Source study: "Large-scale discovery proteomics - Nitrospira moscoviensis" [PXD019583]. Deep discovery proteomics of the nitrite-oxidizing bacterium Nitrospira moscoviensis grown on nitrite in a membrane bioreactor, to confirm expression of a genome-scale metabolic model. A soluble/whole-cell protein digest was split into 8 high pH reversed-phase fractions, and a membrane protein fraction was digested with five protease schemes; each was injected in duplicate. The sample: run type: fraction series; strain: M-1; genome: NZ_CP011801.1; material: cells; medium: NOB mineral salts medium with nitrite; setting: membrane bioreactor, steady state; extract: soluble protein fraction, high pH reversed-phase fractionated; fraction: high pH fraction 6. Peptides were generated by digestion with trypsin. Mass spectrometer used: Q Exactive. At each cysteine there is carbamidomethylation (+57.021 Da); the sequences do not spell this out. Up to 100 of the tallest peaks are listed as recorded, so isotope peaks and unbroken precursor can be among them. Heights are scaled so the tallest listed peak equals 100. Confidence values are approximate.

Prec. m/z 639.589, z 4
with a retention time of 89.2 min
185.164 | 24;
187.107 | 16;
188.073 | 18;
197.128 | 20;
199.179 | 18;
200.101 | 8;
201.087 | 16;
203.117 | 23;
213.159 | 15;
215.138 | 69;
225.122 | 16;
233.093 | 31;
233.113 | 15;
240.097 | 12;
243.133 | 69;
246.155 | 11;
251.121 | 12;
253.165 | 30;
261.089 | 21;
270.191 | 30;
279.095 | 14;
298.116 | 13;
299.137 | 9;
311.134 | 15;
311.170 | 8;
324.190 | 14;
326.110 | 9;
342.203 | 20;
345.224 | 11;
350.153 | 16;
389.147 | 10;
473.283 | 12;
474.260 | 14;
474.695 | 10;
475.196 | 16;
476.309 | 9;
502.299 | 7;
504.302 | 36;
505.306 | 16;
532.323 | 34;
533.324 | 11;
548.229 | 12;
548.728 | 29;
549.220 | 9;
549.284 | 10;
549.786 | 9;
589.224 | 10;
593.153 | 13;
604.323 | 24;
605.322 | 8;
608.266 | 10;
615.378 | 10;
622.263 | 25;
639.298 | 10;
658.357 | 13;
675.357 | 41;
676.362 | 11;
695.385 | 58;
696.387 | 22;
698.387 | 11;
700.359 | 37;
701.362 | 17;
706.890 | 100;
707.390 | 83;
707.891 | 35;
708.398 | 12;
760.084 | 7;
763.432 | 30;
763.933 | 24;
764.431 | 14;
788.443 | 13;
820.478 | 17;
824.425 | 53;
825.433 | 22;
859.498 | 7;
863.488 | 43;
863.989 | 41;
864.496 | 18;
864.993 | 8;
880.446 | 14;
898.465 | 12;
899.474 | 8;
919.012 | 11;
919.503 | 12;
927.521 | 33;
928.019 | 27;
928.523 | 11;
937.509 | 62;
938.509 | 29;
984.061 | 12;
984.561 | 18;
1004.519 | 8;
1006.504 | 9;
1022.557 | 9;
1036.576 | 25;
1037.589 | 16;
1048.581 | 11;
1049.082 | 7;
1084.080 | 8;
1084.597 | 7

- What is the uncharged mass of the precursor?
  2554.327 Da, where the mass equals 4 times (m/z − 1.00728).

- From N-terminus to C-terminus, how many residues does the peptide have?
  21 amino acid residues.

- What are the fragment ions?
  y11^2+	706.890
y11^2+ isotope	707.390
y14^2+	863.488
y14^2+ isotope	863.989
internal LPHR	504.302
y11^2+ 2nd isotope	707.891
y15^2+	927.521
a2	233.093
y12^2+	763.432
y15^2+ isotope	928.019
y12^2+ isotope	763.933
b2	261.089
y14^2+ 2nd isotope	864.496
y16^2+ isotope	984.561
internal LPHR isotope	505.306
y12^2+ 2nd isotope	764.431
y10^2+	658.357
y16^2+	984.061
y11^2+ 3rd isotope	708.398
y15^2+ 2nd isotope	928.523
y15-NH3^2+	919.012
y17^2+	1048.581
b3	389.147
b5	589.224
y5	615.378
y8	1022.557
y14^2+ 3rd isotope	864.993
y7	859.498
y4	502.299
y17^2+ isotope	1049.082

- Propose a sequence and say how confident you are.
  MEQAEIQSLLPHRYPFLLVDR (confidence 0.99)

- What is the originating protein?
  3-hydroxyacyl-[acyl-carrier-protein] dehydratase FabZ (fabZ, A0A0K2GGH0), residues 1 to 21.

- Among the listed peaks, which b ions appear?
  b2, b3 and b5.

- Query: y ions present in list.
  y4, y5, y7, y8, y10, y11, y12, y14, y15, y16 and y17.